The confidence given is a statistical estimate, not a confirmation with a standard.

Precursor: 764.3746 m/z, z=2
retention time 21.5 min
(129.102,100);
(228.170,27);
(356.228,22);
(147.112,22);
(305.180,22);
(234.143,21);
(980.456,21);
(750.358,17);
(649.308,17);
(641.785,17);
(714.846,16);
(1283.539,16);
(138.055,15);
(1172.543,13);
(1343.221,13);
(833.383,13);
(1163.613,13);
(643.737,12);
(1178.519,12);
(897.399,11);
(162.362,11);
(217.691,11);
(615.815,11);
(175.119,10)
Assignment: VKQQFM(ox)TTQDASK - confident, 99%
PTMs: oxidation on M6
Formula: C64H106N18O23S
Precursor error: -3.4 ppm
Matched intensity: 67%
Bonds covered: 9 of 12
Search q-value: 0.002
From protein: Secretagogin (SCGN, O76038)
Position in protein: 62-74
Stretches of unproven order: Q4-F5, T8-D10
Identified fragments:
(129.102,100) (y1-H2O);
(228.170,27) (b2);
(356.228,22) (b3);
(147.112,22) (y1);
(305.180,22) (y3);
(234.143,21) (y2);
(980.456,21) (?);
(750.358,17) (y7);
(649.308,17) (y6);
(641.785,17) (y11-H2O++);
(714.846,16) (y12++);
(1283.539,16) (y11-NH3);
(138.055,15) (?);
(1172.543,13) (?);
(1343.221,13) (?);
(833.383,13) (?);
(1163.613,13) (?);
(643.737,12) (?);
(1178.519,12) (?);
(897.399,11) (y8);
(162.362,11) (?);
(217.691,11) (?);
(615.815,11) (?);
(175.119,10) (?)

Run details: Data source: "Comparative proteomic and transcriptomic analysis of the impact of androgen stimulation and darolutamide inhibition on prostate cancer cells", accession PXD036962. Organism(s): Homo sapiens. Protein cleavage by trypsin. Acquisition details: instrument Q Exactive Plus, fragmentation HCD.